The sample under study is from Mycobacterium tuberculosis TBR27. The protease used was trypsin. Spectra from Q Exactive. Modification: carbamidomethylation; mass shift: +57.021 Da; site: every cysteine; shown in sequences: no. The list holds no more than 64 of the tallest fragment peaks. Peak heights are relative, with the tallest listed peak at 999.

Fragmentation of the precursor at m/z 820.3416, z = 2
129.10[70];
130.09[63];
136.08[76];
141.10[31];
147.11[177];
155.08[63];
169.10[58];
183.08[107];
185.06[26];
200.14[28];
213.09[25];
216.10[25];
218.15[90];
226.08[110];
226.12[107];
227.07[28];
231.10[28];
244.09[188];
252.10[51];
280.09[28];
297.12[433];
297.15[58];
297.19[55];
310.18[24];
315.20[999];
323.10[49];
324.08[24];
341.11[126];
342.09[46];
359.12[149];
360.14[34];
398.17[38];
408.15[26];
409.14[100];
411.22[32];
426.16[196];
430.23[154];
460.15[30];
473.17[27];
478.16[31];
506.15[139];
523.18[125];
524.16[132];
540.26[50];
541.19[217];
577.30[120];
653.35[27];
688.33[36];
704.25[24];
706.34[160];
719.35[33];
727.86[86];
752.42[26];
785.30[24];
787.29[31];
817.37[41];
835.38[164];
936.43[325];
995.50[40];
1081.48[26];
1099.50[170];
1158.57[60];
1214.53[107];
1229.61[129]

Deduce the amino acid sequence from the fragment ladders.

The precursor appears at m/z 820.3416 with charge 2+; its neutral mass is 1638.669 Da.

For the y series, read from the C-terminus and start from water plus a proton (19.018):
y1 147.11: +128.09 = K
y2 218.15: +71.04 = A
y3 315.20: +97.05 = P
y4 430.23: +115.03 = D
y5 577.30: +147.07 = F
y6 706.34: +129.04 = E
y7 835.38: +129.04 = E
y8 936.43: +101.05 = T
y9 1099.50: +163.07 = Y
y10 1214.53: +115.03 = D
What remains between the final y ion and the whole peptide (MH+)? 425.15 = a stretch of undetermined residues

b-ion series, N-terminus onward, starting at 1.007 (a proton):
b 183.08: +182.07 = a stretch of undetermined residues
b 297.12: +114.04 = N
b 426.16: +129.04 = E
b 541.19: +115.03 = D
b 704.25: +163.06 = Y

What the steps support is {182.07}NEDYTEEFDPAK; they leave the rest open.

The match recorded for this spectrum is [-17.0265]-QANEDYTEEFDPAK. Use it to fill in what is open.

The gap of 182.07 is [-17.0265]-QA, calculated 182.069.
Its calculated mass is 1638.669 Da, and the precursor gives 1638.669.

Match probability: 0.99
Ions assigned: y1-H2O = 129.10; y1-NH3 = 130.09; imm Y = 136.08; internal PA-CO = 141.10; y1 = 147.11; a2 = 155.08; internal PA = 169.10; b2 = 183.08; y2-H2O = 200.14; internal DP = 213.09; internal NE-CO = 216.10; y2 = 218.15; internal NE-H2O = 226.08; internal TE = 231.10; internal NE = 244.09; b3-NH3 = 280.09; b3 = 297.12; y3-H2O = 297.19; y3 = 315.20; internal NED-H2O = 341.11; internal NED = 359.12; internal TEE = 360.14; a4 = 398.17; b4-H2O = 408.15; b4-NH3 = 409.14; b4 = 426.16; y4 = 430.23; b5-H2O = 523.18; b5-NH3 = 524.16; b5 = 541.19; y5 = 577.30; y6-H2O = 688.33; b6 = 704.25; y6 = 706.34; b7-H2O = 787.29; y7-H2O = 817.37; y7 = 835.38; y8 = 936.43; y9-H2O = 1081.48; y9 = 1099.50; y10 = 1214.53